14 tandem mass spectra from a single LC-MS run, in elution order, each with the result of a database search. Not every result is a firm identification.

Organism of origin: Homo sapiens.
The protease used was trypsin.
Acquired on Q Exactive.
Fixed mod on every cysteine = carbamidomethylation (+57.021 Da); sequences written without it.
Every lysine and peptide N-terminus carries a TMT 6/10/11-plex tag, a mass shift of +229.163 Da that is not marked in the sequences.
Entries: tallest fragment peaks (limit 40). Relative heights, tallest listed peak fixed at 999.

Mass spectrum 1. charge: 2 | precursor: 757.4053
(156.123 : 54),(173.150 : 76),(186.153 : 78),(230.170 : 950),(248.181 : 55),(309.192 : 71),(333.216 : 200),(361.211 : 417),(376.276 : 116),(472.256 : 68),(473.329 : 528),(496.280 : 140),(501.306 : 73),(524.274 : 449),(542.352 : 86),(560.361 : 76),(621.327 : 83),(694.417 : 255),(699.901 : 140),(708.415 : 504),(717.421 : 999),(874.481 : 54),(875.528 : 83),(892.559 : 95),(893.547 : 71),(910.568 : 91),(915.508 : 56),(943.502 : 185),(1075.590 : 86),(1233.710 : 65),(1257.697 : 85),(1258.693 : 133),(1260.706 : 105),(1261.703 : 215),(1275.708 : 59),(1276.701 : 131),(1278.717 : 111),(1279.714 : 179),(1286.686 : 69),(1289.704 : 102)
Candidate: MYPPRS(ph)PK
Estimated probability: 0.99
Residues the ladder does not order: P4-R5
Peak identities:
* 230.17 = whole tag
* 333.22 = a1
* 361.21 = b1
* 376.28 = y1
* 472.26 = b6-H3PO4^2
* 473.33 = y2
* 496.28 = a2
* 524.27 = b2
* 542.35 = y3-H3PO4
* 621.33 = b3
* 708.42 = p-H3PO4^2
* 874.48 = b5
* 892.56 = y6-H3PO4
* 943.50 = b6-H3PO4

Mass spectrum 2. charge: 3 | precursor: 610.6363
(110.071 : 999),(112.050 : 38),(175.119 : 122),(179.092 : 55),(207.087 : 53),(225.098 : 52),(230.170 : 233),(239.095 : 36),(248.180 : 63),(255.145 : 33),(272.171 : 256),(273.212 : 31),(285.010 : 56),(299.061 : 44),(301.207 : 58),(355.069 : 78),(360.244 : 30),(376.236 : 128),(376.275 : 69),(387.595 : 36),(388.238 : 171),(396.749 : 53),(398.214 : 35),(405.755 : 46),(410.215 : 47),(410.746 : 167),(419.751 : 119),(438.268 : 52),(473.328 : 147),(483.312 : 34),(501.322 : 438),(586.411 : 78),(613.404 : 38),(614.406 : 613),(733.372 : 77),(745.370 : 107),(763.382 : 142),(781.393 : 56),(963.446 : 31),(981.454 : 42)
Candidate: ASLLHS(ph)MPTHSSPR
Estimated probability: 0.50
Runners-up: ASLLHSMPTHSS(ph)PR, 0.35; ASLLHSMPT(ph)HSSPR, 0.05; ASLLHSMPTHS(ph)SPR, 0.05
Peak identities for the first candidate:
* 110.07 = immonium H
* 175.12 = y1
* 207.09 = int. HS-H2O
* 225.10 = int. HS
* 230.17 = whole tag
* 255.15 = y2-NH3
* 272.17 = y2
* 273.21 = a1
* 301.21 = b1
* 360.24 = a2
* 376.24 = b5^2
* 388.24 = b2
* 410.75 = b6-H3PO4^2
* 473.33 = a3
* 483.31 = b3-H2O
* 501.32 = b3
* 586.41 = a4
* 614.41 = b4
* 763.38 = y7-H2O
* 781.39 = y7
* 981.45 = y9-H3PO4

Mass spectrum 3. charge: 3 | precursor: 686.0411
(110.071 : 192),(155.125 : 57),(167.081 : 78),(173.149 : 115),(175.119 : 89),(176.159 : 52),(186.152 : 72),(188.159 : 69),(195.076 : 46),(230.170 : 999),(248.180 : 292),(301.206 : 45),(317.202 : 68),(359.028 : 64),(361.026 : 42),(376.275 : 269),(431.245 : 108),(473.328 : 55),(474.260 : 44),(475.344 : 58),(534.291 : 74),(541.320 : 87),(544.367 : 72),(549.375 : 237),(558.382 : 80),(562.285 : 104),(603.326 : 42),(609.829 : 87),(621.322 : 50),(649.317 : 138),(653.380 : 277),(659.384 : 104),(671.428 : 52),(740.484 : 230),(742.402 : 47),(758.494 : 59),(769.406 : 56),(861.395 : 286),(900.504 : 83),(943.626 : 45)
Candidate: SNMSPDKPVS(ph)VK
Estimated probability: 0.99
Residues the ladder does not order: P5-D6, P8-S10
Peak identities:
* 230.17 = whole tag
* 317.20 = b1
* 376.28 = y1
* 431.25 = b2
* 475.34 = y2
* 534.29 = a3
* 544.37 = y3-H3PO4
* 549.38 = y6-H3PO4^2
* 562.29 = b3
* 609.83 = b7^2
* 621.32 = a4
* 649.32 = b4
* 653.38 = p-H3PO4^3
* 740.48 = y5-H3PO4
* 742.40 = b10-H3PO4^2
* 861.40 = b6

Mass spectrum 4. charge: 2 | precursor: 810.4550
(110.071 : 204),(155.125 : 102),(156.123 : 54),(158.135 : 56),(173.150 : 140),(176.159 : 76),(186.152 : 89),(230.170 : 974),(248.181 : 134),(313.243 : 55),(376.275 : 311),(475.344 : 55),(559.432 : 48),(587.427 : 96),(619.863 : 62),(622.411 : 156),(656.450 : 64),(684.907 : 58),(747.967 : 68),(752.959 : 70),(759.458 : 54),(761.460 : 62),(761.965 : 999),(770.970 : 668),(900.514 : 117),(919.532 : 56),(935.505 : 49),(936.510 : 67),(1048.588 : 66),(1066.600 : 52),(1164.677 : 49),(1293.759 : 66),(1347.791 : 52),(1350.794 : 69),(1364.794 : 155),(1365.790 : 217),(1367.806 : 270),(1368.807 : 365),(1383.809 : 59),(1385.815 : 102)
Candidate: KS(ph)EDFVK
Estimated probability: 0.90
Residues the ladder does not order: S2-D4
Peak identities:
* 230.17 = whole tag
* 376.28 = y1
* 475.34 = y2
* 559.43 = a1
* 587.43 = b1
* 622.41 = y3
* 656.45 = b2-H3PO4
* 761.46 = p-H3PO4^2
* 900.51 = b4-H3PO4
* 935.51 = y6-H3PO4

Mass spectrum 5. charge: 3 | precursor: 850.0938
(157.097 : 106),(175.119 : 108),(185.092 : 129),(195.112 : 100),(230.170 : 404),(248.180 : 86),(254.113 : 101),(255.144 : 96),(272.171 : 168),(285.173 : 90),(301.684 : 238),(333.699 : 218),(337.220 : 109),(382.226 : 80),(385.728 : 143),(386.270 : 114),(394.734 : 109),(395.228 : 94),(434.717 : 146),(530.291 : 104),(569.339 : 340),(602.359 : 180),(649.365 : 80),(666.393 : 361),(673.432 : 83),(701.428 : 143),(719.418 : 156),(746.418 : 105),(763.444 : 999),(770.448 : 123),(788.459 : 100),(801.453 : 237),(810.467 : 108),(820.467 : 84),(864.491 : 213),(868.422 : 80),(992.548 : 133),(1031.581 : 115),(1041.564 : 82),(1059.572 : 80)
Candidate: RFS(ph)VSPSSPSSQQTPPPVTPR
Estimated probability: 0.98
Residues the ladder does not order: F2-Q12, P17-T19
Peak identities:
* 157.10 = int. SP-CO
* 175.12 = y1
* 185.09 = int. SP
* 195.11 = int. PP
* 230.17 = whole tag
* 255.14 = y2-NH3
* 272.17 = y2
* 285.17 = y5^2
* 301.68 = b3-H3PO4^2
* 333.70 = y6^2
* 382.23 = y7^2
* 386.27 = b1
* 394.73 = b5-H3PO4^2
* 395.23 = int. PPVT
* 434.72 = b5-H2O^2
* 530.29 = b8-H3PO4^2
* 569.34 = y5
* 602.36 = b3-H3PO4
* 649.37 = y6-NH3
* 666.39 = y6
* 701.43 = b4-H3PO4
* 746.42 = y7-NH3
* 763.44 = y7
* 788.46 = b5-H3PO4
* 864.49 = y8
* 868.42 = b5-H2O
* 992.55 = y9
* 1059.57 = b8-H3PO4

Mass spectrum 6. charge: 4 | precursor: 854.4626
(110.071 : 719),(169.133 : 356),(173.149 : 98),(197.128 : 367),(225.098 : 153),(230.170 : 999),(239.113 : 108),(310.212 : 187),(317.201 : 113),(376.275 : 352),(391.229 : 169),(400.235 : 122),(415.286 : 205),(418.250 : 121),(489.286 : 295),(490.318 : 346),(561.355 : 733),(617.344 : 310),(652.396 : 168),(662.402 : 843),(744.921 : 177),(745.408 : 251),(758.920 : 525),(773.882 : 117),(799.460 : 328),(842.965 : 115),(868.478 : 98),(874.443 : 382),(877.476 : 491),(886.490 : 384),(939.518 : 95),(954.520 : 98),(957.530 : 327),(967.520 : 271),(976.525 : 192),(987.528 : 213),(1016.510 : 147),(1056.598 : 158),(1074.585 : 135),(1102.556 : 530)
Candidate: STAQQELDGKPAS(ph)PTPVIVASHTANK
Estimated probability: 0.90
Runners-up: STAQQELDGKPASPT(ph)PVIVASHTANK, 0.10
Residues the ladder does not order: G9-K10, P11-A12, S13-I18
Peak identities for the first candidate:
* 110.07 = immonium H
* 169.13 = int. PV-CO
* 197.13 = int. PV
* 225.10 = int. SH
* 230.17 = whole tag
* 239.11 = int. HT
* 310.21 = int. PVI
* 317.20 = b1
* 376.28 = y1
* 391.23 = y5-H2O^2
* 400.24 = y5^2
* 415.29 = int. GK
* 418.25 = b2
* 489.29 = b3
* 490.32 = y2
* 561.36 = y3
* 617.34 = b4
* 662.40 = y4
* 745.41 = b5
* 758.92 = b10^2
* 799.46 = y5
* 842.97 = b12^2
* 868.48 = y6-H2O
* 874.44 = b6
* 877.48 = b13-H3PO4^2
* 886.49 = y6
* 939.52 = y7-H2O
* 957.53 = y7
* 976.53 = b15-H3PO4^2
* 987.53 = b7
* 1016.51 = b15-H2O^2
* 1056.60 = y8
* 1074.59 = b17-H3PO4^2
* 1102.56 = b8

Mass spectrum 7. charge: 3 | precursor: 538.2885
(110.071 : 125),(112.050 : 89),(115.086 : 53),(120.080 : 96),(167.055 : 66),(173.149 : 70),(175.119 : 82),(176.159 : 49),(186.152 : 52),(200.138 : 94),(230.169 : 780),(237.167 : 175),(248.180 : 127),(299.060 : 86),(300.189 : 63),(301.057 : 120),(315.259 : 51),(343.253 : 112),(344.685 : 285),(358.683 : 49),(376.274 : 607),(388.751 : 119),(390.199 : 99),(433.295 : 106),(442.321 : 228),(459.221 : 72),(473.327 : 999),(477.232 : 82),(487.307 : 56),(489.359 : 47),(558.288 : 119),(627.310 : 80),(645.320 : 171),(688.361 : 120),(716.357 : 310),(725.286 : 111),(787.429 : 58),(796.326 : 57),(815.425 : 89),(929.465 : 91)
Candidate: CS(ph)VSAVNLPK
Estimated probability: 0.75
Runners-up: CSVS(ph)AVNLPK, 0.20
Peak identities for the first candidate:
* 230.17 = whole tag
* 237.17 = y2^2
* 376.27 = y1
* 390.20 = b1
* 459.22 = b2-H3PO4
* 473.33 = y2
* 558.29 = b3-H3PO4
* 645.32 = b4-H3PO4
* 716.36 = b5-H3PO4
* 725.29 = b4-H2O
* 796.33 = b5-H2O
* 815.43 = b6-H3PO4
* 929.47 = b7-H3PO4

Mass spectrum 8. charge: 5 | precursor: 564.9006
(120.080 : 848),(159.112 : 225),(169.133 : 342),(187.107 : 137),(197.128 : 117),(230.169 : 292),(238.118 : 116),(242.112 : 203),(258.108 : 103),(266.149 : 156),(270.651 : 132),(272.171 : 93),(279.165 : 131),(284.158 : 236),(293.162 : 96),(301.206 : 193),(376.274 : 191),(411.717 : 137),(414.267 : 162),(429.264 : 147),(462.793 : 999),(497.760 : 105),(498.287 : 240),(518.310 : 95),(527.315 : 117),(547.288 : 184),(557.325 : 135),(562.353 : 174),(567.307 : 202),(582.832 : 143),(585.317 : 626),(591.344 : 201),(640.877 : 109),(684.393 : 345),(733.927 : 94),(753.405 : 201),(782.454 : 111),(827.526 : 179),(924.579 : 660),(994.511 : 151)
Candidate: AQS(ph)SPASATFPVSVQEPPTKPR
Estimated probability: 0.65
Runners-up: AQSS(ph)PASATFPVSVQEPPTKPR, 0.35
Peak identities for the first candidate:
* 120.08 = immonium F
* 159.11 = int. VS-CO
* 169.13 = int. PV-CO
* 187.11 = int. VS
* 197.13 = int. PV
* 230.17 = whole tag
* 258.11 = int. QE
* 266.15 = int. PVS-H2O
* 272.17 = y2
* 284.16 = int. PVS
* 301.21 = b1
* 414.27 = y5^2
* 429.26 = b2
* 462.79 = y6^2
* 498.29 = b3-H3PO4
* 518.31 = y7-H2O^2
* 527.32 = y7^2
* 582.83 = y8-NH3^2
* 585.32 = b4-H3PO4
* 591.34 = y8^2
* 640.88 = y9^2
* 684.39 = y10^2
* 733.93 = y11^2
* 753.41 = b6-H3PO4
* 782.45 = y12^2
* 827.53 = y5
* 924.58 = y6

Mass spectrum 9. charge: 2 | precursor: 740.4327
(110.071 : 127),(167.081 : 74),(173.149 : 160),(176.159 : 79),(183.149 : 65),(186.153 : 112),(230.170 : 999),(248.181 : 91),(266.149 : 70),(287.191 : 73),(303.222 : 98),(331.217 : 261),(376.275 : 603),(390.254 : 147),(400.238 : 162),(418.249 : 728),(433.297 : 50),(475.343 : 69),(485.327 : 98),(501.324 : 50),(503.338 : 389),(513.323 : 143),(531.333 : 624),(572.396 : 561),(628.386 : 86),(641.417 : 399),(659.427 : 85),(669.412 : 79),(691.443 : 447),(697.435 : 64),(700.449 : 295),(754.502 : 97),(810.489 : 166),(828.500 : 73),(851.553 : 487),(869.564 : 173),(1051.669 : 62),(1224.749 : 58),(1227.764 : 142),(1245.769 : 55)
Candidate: TSLPLS(ph)PVK
Estimated probability: 0.99
Residues the ladder does not order: L5-S6
Peak identities:
* 230.17 = whole tag
* 303.22 = a1
* 331.22 = b1
* 376.28 = y1
* 390.25 = a2
* 400.24 = b2-H2O
* 418.25 = b2
* 475.34 = y2
* 503.34 = a3
* 513.32 = b3-H2O
* 531.33 = b3
* 572.40 = y3
* 628.39 = b4
* 641.42 = y4-H3PO4
* 691.44 = p-H3PO4^2
* 754.50 = y5-H3PO4
* 810.49 = b6-H3PO4
* 851.55 = y6-H3PO4
* 1051.67 = y8-H3PO4

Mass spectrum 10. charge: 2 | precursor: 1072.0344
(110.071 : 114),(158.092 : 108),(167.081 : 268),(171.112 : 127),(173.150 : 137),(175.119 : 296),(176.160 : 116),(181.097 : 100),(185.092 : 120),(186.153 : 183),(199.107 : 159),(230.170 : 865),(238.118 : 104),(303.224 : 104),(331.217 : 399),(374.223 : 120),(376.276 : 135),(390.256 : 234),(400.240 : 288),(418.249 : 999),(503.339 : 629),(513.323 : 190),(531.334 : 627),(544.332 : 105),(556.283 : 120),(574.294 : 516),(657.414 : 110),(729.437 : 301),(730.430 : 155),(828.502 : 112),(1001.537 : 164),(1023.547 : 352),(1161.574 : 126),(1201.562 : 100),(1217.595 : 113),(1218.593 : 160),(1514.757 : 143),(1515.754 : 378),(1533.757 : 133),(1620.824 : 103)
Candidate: TSLPTVGPSGLYS(ph)PSTNR
Estimated probability: 0.75
Runners-up: TSLPTVGPS(ph)GLYSPSTNR, 0.10
Peak identities for the first candidate:
* 158.09 = y1-NH3
* 167.08 = int. PS-H2O
* 171.11 = int. GL
* 175.12 = y1
* 181.10 = int. PT-H2O
* 185.09 = int. PS
* 199.11 = int. PT
* 230.17 = whole tag
* 303.22 = a1
* 331.22 = b1
* 390.26 = a2
* 400.24 = b2-H2O
* 418.25 = b2
* 503.34 = a3
* 513.32 = b3-H2O
* 531.33 = b3
* 556.28 = y5-H2O
* 574.29 = y5
* 729.44 = b5
* 828.50 = b6
* 1217.60 = y12-H3PO4
* 1218.59 = y12-H3PO4 isotope
* 1514.76 = y15-H3PO4

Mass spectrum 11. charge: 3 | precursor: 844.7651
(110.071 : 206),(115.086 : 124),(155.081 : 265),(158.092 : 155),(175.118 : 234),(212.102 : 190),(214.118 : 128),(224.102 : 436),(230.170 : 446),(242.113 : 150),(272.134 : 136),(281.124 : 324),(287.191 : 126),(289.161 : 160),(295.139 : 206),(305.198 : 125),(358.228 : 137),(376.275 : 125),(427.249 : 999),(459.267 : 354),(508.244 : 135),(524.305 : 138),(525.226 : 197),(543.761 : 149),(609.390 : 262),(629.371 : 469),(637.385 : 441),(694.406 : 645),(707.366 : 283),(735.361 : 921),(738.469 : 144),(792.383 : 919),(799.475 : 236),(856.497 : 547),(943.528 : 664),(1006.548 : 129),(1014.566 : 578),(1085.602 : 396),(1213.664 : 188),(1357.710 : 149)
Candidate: GAS(ph)PLGPGSAAGSGAAASGGLGLGLGGR
Estimated probability: 0.99
Residues the ladder does not order: P4-L5, P7-A11, G12-S13, G14-A15, G20-L21, G22-L23, G24-L25
Peak identities:
* 155.08 = int. GP
* 158.09 = y1-NH3
* 175.12 = y1
* 212.10 = int. GPG
* 214.12 = int. AAA
* 224.10 = int. PGS-H2O
* 230.17 = whole tag
* 242.11 = int. PGS
* 272.13 = y3-NH3
* 287.19 = b1
* 289.16 = y3
* 358.23 = b2
* 427.25 = b3-H3PO4
* 459.27 = y5
* 524.31 = b4-H3PO4
* 525.23 = b3
* 629.37 = y7
* 637.39 = b5-H3PO4
* 694.41 = b6-H3PO4
* 707.37 = a5
* 735.36 = b5
* 792.38 = b6
* 799.48 = y9
* 856.50 = y10
* 943.53 = y11
* 1006.55 = b10-H3PO4
* 1014.57 = y12
* 1085.60 = y13
* 1213.66 = y15
* 1357.71 = y17

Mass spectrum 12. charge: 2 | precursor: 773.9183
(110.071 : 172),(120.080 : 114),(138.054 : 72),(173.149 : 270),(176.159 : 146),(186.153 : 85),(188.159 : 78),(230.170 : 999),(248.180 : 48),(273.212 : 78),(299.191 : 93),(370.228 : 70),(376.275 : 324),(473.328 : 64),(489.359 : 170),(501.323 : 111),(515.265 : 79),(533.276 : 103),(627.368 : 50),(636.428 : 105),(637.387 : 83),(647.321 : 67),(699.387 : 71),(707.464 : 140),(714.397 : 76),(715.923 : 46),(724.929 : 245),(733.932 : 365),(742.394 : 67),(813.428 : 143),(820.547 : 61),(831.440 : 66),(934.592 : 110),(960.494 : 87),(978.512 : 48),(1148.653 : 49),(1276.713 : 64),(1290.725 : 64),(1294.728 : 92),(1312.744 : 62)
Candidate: S(ph)TDNLAFLK
Estimated probability: 0.90
Runners-up: ST(ph)DNLAFLK, 0.05
Residues the ladder does not order: S1-D3
Peak identities for the first candidate:
* 120.08 = immonium F
* 230.17 = whole tag
* 376.28 = y1
* 489.36 = y2
* 515.27 = b3-H3PO4
* 636.43 = y3
* 707.46 = y4
* 724.93 = p-H3PO4^2
* 742.39 = b5-H3PO4
* 813.43 = b6-H3PO4
* 820.55 = y5
* 934.59 = y6
* 960.49 = b7-H3PO4

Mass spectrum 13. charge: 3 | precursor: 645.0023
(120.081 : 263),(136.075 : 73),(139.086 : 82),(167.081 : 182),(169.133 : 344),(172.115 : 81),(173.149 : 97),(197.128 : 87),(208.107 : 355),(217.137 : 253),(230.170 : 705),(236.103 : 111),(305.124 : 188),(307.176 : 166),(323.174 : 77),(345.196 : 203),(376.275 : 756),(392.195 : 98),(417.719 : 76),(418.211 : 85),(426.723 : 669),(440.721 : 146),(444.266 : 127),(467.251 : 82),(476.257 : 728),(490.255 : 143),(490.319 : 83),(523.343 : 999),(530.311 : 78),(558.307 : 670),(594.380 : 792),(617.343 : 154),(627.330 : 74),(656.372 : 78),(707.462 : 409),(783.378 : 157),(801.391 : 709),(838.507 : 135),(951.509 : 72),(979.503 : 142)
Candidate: DVNSSS(ph)PVMLAFK
Estimated probability: 0.65
Runners-up: DVNSS(ph)SPVMLAFK, 0.30
Peak identities for the first candidate:
* 120.08 = immonium F
* 169.13 = int. PV-CO
* 197.13 = int. PV
* 230.17 = whole tag
* 345.20 = b1
* 376.28 = y1
* 444.27 = b2
* 523.34 = y2
* 530.31 = a3
* 558.31 = b3
* 594.38 = y3
* 627.33 = b4-H2O
* 707.46 = y4
* 801.39 = b6-H3PO4
* 838.51 = y5

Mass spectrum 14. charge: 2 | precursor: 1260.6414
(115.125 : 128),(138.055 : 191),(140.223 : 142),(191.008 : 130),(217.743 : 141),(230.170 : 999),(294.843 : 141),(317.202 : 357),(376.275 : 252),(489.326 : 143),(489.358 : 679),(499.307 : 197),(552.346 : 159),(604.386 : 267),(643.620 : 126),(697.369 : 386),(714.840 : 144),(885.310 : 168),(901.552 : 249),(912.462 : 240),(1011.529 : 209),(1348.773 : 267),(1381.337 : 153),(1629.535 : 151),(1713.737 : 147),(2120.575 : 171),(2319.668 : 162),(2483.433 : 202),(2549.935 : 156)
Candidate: SLS(ph)M(ox)DSQVPVYSPSIDLK
Estimated probability: 0.60
Runners-up: SLSM(ox)DSQVPVYS(ph)PSIDLK, 0.20
Peak identities for the first candidate:
* 230.17 = whole tag
* 317.20 = b1
* 376.28 = y1
* 489.36 = y2
* 499.31 = b3-H3PO4
* 604.39 = y3
* 901.55 = y6